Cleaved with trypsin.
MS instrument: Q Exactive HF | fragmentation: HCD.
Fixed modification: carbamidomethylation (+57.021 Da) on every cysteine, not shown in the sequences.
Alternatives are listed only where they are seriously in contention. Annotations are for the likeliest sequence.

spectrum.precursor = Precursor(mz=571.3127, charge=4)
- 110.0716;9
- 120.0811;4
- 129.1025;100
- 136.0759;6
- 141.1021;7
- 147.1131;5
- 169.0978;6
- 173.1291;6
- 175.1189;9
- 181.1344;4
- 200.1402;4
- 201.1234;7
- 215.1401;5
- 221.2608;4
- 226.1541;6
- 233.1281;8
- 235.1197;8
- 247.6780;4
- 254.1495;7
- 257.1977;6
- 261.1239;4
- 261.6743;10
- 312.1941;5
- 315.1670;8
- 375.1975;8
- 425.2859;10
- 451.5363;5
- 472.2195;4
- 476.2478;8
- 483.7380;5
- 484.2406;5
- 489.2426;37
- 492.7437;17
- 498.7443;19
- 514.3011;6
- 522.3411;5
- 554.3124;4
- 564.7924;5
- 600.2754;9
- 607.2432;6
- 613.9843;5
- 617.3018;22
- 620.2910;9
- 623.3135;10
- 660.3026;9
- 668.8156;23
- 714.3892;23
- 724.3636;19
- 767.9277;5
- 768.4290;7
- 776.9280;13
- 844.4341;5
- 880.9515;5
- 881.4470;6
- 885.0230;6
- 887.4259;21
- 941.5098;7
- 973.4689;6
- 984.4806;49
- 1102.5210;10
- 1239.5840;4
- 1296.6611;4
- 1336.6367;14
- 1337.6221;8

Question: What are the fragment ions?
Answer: 110.0716 -> imm. H, 129.1025 -> b2^2, 141.1021 -> internal PA-28, 169.0978 -> internal PA, 175.1189 -> y1, 215.1401 -> internal TL, 226.1541 -> internal KP, 235.1197 -> internal PH, 257.1977 -> b2, 261.6743 -> b5^2, 312.1941 -> internal PTL, 375.1975 -> y3, 425.2859 -> b4, 472.2195 -> y4-17, 489.2426 -> y4, 522.3411 -> b5, 600.2754 -> y5-17, 617.3018 -> y5, 620.2910 -> y10^2, 660.3026 -> y11-17^2, 668.8156 -> y11^2, 767.9277 -> b14-18^2, 768.4290 -> b14-18^2 M+1, 776.9280 -> b14^2, 844.4341 -> y7, 880.9515 -> y15^2, 881.4470 -> y15^2 M+1, 973.4689 -> y8, 1102.5210 -> y9, 1239.5840 -> y10, 1336.6367 -> y11

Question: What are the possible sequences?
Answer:
1) KKPAPPTLLPHEENIQNAER: 99%

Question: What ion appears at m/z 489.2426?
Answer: m/z 489.2426 is y4: the last 4 residues (NAER), charge 1+.

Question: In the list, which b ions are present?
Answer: b2, b4, b5 and b14.

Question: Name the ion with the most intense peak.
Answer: m/z 129.1025 is assigned as b2^2, that is, the first 2 residues (KK), charge 2+.

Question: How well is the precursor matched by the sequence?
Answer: Taking 571.3117 as the calculated m/z, the error equals +1.7 ppm.